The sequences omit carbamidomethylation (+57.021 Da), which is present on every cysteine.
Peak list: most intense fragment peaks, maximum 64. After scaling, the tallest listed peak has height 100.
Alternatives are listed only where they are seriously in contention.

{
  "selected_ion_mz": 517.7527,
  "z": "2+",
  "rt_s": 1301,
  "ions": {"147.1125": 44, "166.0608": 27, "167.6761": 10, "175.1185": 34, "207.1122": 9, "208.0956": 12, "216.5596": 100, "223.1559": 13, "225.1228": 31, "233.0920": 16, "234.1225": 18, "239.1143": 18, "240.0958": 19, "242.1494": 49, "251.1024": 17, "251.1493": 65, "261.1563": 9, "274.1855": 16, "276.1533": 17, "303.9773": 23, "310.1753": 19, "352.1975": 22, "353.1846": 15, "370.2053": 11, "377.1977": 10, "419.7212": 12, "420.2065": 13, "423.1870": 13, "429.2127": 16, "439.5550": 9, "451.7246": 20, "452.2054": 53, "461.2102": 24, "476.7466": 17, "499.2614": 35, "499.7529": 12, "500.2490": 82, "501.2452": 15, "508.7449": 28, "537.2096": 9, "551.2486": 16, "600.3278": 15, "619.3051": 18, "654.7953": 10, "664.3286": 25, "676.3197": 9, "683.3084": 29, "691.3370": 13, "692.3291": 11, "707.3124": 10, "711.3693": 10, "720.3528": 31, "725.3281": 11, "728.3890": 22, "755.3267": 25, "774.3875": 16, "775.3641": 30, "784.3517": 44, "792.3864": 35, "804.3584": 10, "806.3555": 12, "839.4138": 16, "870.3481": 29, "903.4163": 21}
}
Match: IHTPM(+15.99)EYK
Confidence: near certain, 99%
Theoretical neutral mass: 1033.4903 Da
Intensity explained: 29%
Bond coverage: 5 of 7
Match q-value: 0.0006
Protein match: Isocitrate dehydrogenase [NAD] subunit beta, mitochondrial (IDH3B, O77784)
Residues: 115-122
Observed mass: 1033.491 Da
Stretches of unproven order: P4-E6
Fragment assignments:
251.1493: b2
452.2054: y7-H2O^2
147.1125: y1
784.3517: y6
720.3528: y6-CH4SO
683.3084: y5
508.7449: precursor-H2O^2
461.2102: y7^2
352.1975: b3
310.1753: y2
619.3051: y5-CH4SO
429.2127: y7-CH4SO^2
223.1559: a2
725.3281: b6
707.3124: b6-H2O

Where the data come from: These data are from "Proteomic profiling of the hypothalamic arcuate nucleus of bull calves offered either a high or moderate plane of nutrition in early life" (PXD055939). The biological source of the sample is Bos taurus. Experimental condition: material: hypothalamic arcuate nucleus. Protease: trypsin. Instrument: Q Exactive HF; fragmentation: HCD.